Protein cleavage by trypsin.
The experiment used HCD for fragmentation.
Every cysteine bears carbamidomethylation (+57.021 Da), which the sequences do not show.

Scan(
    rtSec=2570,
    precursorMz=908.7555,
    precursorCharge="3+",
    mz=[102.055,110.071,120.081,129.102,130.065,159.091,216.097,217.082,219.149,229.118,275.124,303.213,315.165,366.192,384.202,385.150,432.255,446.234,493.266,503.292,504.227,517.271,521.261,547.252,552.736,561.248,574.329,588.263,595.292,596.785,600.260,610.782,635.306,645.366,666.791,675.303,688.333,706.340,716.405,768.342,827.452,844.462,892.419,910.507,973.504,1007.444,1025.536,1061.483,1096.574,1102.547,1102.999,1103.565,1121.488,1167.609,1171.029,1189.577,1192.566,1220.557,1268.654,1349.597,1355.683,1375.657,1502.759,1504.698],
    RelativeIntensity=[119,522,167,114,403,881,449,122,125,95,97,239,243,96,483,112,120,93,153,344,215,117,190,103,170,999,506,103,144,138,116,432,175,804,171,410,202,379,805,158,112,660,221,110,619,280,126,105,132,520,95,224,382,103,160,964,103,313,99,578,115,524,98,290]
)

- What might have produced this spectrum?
  VFHHNAWDNVEWSEEQAAAAERK (prob. 0.99)

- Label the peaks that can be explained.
  y2 (303.213) | y3 (432.255) | y4 (503.292) | y5 (574.329) | y6 (645.366) | y7 (716.405) | y8 (844.462) | y9 (973.504) | y10 (1102.547) | y11 (1189.577) | y11²⁺ (595.292) | y12 (1375.657) | y12²⁺ (688.333) | y13 (1504.698) | y20²⁺ (1171.029) | b3 (384.202) | b4 (521.261) | b5 (635.306) | b6 (706.340) | b7 (892.419) | b8 (1007.444) | b8²⁺ (504.227) | b9 (1121.488) | b9²⁺ (561.248) | b10 (1220.557) | b10²⁺ (610.782) | b11 (1349.597) | b11²⁺ (675.303) | b12²⁺ (768.342) | y1-H2O (129.102) | b3-H2O (366.192) | b9-NH3²⁺ (552.736) | b11-NH3²⁺ (666.791) | a2 (219.149) | a4 (493.266) | a10 (1192.566) | internal-SE (217.082) | internal-VE (229.118) | internal-HH (275.124) | immonium E (102.055) | immonium H (110.071) | immonium F (120.081) | immonium W (159.091)

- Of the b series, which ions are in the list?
  b3, b4, b5, b6, b7, b8, b9, b10, b11 and b12.

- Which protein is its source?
  tRNA N(3)-cytidine methyltransferase METTL2A (METTL2A, Q96IZ6), residues 31 to 53 (shared; other genes: 1).

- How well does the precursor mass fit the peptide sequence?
  The calculated m/z comes out at 908.7565, for an error of -1.1 ppm.

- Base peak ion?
  What appears at m/z 561.248 is b9²⁺, namely the first 9 residues (VFHHNAWDN), charge 2+.